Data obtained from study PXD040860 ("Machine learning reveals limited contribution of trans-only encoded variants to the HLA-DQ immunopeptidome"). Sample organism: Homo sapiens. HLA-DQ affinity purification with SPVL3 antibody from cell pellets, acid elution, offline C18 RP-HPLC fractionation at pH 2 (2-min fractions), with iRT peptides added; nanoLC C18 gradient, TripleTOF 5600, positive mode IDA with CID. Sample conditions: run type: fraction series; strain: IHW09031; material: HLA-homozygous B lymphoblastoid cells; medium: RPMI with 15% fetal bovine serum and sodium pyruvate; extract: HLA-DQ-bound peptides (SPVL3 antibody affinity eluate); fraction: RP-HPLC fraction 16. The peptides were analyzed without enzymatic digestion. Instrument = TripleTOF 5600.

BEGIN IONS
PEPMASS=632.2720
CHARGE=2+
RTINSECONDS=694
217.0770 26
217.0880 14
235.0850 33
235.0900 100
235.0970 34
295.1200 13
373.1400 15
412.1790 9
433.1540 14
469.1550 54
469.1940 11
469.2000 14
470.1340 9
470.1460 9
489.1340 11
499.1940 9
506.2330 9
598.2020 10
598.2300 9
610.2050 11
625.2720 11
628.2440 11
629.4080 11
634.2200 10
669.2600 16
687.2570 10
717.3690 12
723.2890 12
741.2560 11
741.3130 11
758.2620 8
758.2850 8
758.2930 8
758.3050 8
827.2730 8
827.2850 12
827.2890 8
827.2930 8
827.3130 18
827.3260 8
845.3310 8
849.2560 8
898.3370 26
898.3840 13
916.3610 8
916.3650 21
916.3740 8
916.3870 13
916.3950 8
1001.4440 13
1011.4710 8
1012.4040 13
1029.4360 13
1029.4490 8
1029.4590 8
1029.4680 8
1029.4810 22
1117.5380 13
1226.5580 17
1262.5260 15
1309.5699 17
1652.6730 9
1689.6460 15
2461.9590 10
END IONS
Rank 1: ENDEQAASAISE
Match confidence: 90%
Modified residues: none
Calculated monoisotopic mass: 1262.5263 Da
Intensity explained: 27%
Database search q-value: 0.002
Order taken from the database: E1-A6, S11-E12
Ion assignments: y2 = 235.0900; b6 = 687.2570; b7 = 758.2930; b8 = 845.3310; b9 = 916.3650; b10 = 1029.4490; y2-H2O = 217.0770; b4-H2O = 470.1460; b5-H2O = 598.2020; b8-H2O = 827.3130; a10 = 1001.4440; int DEQ = 373.1400